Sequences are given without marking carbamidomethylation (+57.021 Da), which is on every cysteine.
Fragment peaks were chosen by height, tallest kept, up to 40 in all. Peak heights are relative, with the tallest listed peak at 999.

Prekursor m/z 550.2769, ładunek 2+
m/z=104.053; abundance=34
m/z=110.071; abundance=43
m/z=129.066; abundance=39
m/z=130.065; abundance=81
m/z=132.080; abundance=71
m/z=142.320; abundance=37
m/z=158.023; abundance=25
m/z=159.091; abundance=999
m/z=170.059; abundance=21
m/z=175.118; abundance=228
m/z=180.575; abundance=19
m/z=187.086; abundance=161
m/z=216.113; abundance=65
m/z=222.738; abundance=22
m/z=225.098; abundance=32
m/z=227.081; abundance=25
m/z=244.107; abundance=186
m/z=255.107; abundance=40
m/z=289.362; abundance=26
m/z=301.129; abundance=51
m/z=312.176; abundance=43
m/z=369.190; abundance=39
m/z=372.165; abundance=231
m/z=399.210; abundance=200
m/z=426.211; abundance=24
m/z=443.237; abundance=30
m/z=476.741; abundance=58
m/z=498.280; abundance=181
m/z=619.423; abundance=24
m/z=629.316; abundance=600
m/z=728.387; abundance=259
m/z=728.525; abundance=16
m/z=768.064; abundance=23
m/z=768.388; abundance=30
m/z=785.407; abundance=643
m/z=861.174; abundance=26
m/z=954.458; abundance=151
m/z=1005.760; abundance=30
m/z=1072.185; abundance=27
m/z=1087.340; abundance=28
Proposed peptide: AGWGVMVSHR, confident, 99%
Elemental formula: C48H74N16O12S
Intensity explained: 82%
Observed mass: 1098.539 Da
Stretches of unproven order: A1-G2
Fragment assignments: y1 175.118, y2 312.176, y3 399.210, y4 498.280, y5 629.316, y6 728.387, y7 785.407, b2 129.066, b4 372.165, y7-NH3 768.388, y8-NH3 954.458, int. GW-CO 216.113, int. SH 225.098, int. GW 244.107, int. GWG 301.129, imm. M 104.053, imm. H 110.071, imm. W 159.091

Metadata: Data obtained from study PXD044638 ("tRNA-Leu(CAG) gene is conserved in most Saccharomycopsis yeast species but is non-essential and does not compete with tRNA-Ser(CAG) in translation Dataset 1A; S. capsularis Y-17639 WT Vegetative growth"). The biological material was derived from Saccharomycopsis capsularis. Conditions of this sample: strain: NRRL Y-17639; genotype: wild type; material: cells; medium: YPD agar; time: vegetative growth, 3 days. Digested with trypsin. These spectra were measured on Q Exactive. Multiply charged fragments may be listed at their singly charged m/z, since the data were charge-deconvoluted.